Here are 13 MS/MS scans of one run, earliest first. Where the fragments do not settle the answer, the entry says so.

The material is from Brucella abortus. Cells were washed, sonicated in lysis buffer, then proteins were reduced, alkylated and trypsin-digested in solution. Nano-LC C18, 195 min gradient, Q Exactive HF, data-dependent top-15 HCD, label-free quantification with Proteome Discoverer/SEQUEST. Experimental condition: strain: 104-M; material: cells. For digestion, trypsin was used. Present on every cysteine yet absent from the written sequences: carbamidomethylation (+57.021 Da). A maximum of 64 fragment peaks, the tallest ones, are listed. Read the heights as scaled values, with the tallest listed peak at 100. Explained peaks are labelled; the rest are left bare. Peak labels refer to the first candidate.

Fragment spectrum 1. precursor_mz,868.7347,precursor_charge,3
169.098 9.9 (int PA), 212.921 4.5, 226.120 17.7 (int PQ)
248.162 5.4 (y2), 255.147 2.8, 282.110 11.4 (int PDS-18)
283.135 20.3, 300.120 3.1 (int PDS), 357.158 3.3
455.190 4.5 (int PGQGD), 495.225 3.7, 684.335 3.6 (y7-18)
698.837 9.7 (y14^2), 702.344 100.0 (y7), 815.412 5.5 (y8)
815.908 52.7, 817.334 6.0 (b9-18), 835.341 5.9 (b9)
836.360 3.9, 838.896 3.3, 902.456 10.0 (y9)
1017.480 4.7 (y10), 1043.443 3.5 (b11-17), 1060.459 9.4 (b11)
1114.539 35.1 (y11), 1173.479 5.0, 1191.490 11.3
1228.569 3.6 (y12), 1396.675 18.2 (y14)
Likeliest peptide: QASSSTGDTPQM(ox)PANPDSIPGQGDTK selected as M+1
Estimated probability: 0.90
Backbone bonds with an ion: 10 of 25
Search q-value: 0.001

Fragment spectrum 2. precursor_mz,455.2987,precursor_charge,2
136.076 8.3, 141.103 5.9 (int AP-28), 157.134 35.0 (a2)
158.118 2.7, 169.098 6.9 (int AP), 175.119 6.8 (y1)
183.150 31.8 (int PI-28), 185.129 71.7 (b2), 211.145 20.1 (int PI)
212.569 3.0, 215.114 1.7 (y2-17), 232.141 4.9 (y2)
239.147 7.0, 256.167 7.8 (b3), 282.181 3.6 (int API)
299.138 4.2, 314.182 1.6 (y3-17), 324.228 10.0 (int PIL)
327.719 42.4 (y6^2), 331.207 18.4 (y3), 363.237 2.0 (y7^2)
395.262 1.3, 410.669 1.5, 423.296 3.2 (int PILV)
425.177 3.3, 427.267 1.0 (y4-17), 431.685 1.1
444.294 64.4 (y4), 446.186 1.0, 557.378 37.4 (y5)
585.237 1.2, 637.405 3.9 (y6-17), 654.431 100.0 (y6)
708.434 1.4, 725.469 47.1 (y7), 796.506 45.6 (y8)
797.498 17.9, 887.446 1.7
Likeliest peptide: IAAPILVGR
Estimated probability: 0.99
Backbone bonds with an ion: 8 of 8
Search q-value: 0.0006

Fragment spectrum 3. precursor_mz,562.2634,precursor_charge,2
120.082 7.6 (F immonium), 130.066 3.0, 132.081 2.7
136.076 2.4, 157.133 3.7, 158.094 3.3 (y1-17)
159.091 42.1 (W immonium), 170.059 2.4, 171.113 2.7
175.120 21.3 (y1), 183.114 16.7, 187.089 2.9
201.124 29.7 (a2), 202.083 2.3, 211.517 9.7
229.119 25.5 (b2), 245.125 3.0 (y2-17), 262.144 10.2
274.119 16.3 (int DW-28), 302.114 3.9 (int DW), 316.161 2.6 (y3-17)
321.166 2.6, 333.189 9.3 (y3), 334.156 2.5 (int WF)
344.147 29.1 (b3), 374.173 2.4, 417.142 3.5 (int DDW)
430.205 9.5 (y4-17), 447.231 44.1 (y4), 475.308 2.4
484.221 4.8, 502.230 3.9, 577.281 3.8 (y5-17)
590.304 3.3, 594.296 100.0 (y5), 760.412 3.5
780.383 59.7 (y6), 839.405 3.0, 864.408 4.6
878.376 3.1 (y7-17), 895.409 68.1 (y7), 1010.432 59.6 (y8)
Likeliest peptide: LDDWFNASR
Estimated probability: 0.99
Backbone bonds with an ion: 7 of 8
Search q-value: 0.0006

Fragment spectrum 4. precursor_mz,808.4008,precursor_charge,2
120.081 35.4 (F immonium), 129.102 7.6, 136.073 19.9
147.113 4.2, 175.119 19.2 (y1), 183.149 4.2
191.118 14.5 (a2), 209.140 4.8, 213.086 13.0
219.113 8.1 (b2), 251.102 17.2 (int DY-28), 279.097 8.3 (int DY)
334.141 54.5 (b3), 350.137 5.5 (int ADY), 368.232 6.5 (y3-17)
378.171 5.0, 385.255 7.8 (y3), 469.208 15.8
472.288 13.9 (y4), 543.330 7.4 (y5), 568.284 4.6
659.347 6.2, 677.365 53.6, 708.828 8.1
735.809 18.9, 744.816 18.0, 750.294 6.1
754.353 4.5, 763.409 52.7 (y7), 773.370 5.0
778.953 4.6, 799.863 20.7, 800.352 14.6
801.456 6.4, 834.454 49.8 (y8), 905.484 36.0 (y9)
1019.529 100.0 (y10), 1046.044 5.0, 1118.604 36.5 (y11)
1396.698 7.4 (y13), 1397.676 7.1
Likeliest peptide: FADYVNAAGYASPIR selected as M+1
Estimated probability: 0.99
Backbone bonds with an ion: 11 of 14
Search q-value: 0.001

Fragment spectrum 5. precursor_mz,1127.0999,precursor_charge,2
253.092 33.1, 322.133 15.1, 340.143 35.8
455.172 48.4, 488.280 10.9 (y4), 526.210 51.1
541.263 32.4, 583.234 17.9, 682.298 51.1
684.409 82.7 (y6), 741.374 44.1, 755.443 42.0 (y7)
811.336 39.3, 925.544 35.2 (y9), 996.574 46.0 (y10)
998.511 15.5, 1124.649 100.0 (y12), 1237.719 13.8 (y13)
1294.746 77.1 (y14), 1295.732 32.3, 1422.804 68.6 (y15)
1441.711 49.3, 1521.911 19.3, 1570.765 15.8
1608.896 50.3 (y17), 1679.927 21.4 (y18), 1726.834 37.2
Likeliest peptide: TATN(deam)GQASVQGLGAAGLAPVAIER
Estimated probability: 0.85
Backbone bonds with an ion: 11 of 23

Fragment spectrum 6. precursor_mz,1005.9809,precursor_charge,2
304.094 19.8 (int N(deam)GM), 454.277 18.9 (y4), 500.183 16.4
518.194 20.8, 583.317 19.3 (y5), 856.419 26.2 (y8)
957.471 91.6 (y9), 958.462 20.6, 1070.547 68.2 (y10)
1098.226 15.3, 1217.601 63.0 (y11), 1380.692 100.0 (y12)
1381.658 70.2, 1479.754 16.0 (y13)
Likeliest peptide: LN(deam)GMDVYFLTGTDEHGIK
Estimated probability: 0.90
Backbone bonds with an ion: 8 of 17

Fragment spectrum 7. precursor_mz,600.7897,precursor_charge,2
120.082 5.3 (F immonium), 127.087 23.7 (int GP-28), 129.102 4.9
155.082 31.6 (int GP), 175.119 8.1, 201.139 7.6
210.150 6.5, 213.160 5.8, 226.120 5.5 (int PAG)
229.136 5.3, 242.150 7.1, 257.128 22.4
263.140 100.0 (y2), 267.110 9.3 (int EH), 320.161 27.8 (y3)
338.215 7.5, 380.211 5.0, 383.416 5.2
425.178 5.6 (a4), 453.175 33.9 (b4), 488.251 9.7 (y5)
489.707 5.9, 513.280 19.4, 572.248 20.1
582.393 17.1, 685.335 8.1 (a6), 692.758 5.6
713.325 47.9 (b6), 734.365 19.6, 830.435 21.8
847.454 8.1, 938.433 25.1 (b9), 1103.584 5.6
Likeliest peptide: ADEHFLPAGPF
Estimated probability: 0.80

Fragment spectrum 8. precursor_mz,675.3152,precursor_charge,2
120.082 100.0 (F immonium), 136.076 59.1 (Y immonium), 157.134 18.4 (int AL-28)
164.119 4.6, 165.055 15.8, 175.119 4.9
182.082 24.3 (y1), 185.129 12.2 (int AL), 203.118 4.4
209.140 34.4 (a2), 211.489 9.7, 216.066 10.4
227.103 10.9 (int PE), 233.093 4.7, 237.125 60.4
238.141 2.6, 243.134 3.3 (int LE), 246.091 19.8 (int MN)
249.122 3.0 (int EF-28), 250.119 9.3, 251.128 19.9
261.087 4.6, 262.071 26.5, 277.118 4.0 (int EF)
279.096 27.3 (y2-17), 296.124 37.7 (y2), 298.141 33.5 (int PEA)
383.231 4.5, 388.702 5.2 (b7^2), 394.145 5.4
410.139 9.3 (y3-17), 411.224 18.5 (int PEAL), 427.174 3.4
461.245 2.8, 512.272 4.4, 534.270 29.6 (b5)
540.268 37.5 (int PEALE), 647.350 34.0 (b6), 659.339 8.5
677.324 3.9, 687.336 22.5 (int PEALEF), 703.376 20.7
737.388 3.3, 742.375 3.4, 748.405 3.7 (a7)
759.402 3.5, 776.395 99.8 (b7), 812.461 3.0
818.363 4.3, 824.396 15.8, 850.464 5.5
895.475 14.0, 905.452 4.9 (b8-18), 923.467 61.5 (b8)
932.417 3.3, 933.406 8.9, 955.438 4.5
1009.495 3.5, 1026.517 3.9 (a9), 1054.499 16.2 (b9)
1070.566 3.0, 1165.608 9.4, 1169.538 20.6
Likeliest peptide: HVPEALEFMNY
Estimated probability: 0.99
Backbone bonds with an ion: 6 of 10
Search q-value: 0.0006
Cleavage: one end was not made by the enzyme

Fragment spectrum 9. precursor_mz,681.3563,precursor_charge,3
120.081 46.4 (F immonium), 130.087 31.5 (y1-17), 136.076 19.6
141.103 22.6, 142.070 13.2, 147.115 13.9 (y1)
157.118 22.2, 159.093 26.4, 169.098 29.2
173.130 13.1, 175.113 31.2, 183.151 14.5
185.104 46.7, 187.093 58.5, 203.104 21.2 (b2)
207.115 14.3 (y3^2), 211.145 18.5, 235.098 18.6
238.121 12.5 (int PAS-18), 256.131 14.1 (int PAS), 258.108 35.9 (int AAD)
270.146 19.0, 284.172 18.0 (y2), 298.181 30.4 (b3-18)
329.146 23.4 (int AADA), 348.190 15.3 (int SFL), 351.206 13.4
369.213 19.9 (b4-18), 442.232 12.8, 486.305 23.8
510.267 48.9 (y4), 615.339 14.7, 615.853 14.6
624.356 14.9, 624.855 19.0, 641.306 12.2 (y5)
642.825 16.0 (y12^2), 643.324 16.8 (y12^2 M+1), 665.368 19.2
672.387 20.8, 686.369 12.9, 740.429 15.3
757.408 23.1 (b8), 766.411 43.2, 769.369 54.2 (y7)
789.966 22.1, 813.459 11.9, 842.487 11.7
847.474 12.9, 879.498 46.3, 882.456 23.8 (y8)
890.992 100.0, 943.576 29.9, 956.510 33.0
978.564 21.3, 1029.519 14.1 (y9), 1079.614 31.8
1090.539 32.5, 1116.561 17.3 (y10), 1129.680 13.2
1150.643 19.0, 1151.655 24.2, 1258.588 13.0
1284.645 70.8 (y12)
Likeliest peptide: TTLAADALPASFLGAMPEHK selected as M+1
Estimated probability: 0.99
Backbone bonds with an ion: 11 of 19
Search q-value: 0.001

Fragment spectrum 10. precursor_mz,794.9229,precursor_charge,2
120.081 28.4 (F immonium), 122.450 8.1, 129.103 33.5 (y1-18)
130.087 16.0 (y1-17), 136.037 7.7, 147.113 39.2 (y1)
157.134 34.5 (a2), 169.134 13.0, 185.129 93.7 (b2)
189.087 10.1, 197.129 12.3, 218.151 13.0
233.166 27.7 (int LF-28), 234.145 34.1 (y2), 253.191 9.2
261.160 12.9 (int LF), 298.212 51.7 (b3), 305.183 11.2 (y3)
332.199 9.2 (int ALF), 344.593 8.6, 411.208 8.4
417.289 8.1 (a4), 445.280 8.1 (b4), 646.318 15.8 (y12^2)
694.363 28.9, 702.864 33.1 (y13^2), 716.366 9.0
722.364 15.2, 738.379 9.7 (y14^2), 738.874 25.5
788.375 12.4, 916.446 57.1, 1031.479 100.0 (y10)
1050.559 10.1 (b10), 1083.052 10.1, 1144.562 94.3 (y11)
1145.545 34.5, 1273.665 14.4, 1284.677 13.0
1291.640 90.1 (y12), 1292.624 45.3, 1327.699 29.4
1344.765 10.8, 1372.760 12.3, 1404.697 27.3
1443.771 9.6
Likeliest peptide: IALFIDGANLYAASK + a sodium ion in place of a proton (+21.982 Da) (site open)
Estimated probability: 0.90

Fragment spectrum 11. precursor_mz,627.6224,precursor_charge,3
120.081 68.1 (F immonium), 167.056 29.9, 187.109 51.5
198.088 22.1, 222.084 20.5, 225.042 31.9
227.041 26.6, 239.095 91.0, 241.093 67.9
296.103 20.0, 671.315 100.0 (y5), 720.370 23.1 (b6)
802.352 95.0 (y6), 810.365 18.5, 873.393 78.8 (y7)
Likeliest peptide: QYLAPFAGCAMGEYFR
Estimated probability: 0.90
Backbone bonds with an ion: 4 of 15
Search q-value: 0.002
Cleavage: one end was not made by the enzyme

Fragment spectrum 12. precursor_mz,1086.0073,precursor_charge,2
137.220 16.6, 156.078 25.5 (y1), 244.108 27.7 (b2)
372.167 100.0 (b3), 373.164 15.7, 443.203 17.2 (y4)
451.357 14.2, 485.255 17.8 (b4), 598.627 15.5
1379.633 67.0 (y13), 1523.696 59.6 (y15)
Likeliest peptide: GWQLYGSPTYAFNAATGVMH
Estimated probability: 0.90
Backbone bonds with an ion: 7 of 19
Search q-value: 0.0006
Cleavage: one end was not made by the enzyme

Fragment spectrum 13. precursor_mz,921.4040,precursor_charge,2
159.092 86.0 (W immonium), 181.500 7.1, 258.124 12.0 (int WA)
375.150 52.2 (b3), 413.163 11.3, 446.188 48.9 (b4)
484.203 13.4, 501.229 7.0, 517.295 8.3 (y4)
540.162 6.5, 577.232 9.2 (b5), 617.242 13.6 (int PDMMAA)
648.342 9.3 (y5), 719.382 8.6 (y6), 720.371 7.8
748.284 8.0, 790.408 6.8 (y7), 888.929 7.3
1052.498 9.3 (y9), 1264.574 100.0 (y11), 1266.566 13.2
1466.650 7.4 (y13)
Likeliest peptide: GMWAMPDMMAAMLEQK selected as M+1
Estimated probability: 0.99
Backbone bonds with an ion: 8 of 15
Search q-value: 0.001